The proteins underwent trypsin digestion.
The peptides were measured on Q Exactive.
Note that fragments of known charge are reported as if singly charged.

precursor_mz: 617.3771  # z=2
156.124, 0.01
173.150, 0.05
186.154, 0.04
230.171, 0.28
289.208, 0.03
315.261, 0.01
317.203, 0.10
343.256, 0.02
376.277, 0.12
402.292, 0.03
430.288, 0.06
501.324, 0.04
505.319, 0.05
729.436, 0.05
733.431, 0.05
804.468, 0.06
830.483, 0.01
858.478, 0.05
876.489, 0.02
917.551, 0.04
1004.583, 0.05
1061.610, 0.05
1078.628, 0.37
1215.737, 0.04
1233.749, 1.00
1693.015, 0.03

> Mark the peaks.
230.171,whole tag
289.208,a1
317.203,b1
376.277,y1
402.292,a2
430.288,b2
501.324,b3
505.319,y2
729.436,b5
733.431,y4
804.468,y5
830.483,a6
858.478,b6
917.551,y6
1233.749,prec

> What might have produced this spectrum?
[TMT6plex]-SLADIEK[TMT6plex] [very high, 99%]

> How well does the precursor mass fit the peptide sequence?
Against the calculated m/z of 617.3764, the error is +1.2 ppm.

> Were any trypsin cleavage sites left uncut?
None.